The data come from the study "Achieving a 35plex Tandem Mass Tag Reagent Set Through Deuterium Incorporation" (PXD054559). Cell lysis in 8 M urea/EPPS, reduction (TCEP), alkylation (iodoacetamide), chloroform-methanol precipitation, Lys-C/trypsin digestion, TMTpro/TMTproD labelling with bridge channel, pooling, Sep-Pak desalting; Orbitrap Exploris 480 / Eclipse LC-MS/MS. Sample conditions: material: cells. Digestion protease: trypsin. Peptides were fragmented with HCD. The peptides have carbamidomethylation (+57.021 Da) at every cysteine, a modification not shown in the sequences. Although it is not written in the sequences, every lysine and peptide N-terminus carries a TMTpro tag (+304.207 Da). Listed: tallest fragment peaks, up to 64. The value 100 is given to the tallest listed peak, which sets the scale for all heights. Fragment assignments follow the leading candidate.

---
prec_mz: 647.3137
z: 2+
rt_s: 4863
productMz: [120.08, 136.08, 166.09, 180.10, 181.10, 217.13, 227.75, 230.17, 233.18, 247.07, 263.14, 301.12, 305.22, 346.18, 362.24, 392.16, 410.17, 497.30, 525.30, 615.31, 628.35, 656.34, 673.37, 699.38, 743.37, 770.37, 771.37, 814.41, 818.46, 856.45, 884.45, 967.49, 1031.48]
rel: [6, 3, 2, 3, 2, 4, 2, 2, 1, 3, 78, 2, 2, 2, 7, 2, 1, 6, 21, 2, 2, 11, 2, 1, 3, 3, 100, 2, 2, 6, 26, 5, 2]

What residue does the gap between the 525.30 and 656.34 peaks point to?
Observed difference: 131.04. Matching residue: methionine (M). Residue mass: 131.04.

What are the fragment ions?
y1 +F at 166.09; y2 +P at 263.14; y3 +M(+15.99) at 410.17; b1 +G at 362.24; b2 +Y at 525.30; b3 +M at 656.34; b4 +D at 771.37; b5 +L at 884.45; b6 +M(+15.99) at 1031.48; y3-CH4SO at 346.18; y3-H2O at 392.16; b6-CH4SO at 967.49; a2 at 497.30; a3 at 628.35; a4 at 743.37; a5 at 856.45; p-CH4SO 2+ at 615.31; int. MD at 247.07; immonium F at 120.08; immonium Y at 136.08; intact tag at 305.22

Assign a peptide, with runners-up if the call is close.
GYMDLM(+15.99)PF
Posterior probability: 99%

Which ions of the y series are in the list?
y1, y2 and y3.

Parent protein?
Thioredoxin-like protein 1 (TXNL1, O43396), residues 122 to 129.

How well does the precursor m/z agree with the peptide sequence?
The error is +1.8 ppm relative to the theoretical m/z of 647.3126.

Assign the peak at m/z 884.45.
At m/z 884.45: b5, corresponding to the first 5 residues (GYMDL), charge 1+.